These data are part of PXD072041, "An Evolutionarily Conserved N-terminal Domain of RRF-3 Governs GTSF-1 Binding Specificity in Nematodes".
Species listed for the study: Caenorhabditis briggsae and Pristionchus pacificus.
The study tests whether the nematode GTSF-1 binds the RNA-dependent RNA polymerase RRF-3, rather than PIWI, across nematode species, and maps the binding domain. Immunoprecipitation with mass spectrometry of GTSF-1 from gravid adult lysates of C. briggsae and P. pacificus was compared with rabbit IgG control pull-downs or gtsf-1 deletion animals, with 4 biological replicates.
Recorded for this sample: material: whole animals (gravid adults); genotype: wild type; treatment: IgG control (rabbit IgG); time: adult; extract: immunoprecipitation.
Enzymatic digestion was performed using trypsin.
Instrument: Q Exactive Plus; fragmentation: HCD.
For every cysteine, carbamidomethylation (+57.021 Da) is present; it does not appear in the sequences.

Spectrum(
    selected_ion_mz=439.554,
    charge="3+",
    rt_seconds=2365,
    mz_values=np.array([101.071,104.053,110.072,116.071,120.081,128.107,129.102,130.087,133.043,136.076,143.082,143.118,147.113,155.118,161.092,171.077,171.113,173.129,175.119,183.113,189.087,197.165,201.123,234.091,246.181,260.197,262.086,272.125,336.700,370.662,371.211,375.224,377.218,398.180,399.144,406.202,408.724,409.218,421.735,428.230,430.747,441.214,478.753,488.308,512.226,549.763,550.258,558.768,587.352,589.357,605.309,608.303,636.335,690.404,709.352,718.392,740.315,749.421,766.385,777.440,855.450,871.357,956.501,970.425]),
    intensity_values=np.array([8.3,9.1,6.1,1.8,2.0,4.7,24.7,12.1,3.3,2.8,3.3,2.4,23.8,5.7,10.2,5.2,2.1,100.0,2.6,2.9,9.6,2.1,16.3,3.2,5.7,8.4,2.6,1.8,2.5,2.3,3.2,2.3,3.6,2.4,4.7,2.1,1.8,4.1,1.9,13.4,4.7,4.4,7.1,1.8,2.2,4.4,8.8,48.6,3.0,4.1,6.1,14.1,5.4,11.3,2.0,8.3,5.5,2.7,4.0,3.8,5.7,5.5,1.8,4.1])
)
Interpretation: TVCTHINNMVK, 99%
Modified residues: only the fixed ones; Chemical formula: C54H93N17O17S2; Theoretical neutral mass: 1315.6377 Da; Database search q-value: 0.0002; Precursor neutral mass: 1315.640 Da
Matched peaks: y1 147.113; y2 246.181; y3 377.218; y5 605.309; y6 718.392; y7 855.450; y7++ 428.230; y8 956.501; y8++ 478.753; y9++ 558.768; y10++ 608.303; b2 201.123; y1-H2O 129.102; y1-NH3 130.087; y9-H2O++ 549.763; y9-NH3++ 550.258; b2-H2O 183.113; a2 173.129; internal-CT-CO 234.091; internal-CT 262.086; internal-CTH 399.144; internal-CTHI 512.226; imm M 104.053; imm H 110.072; imm C(cam) 133.043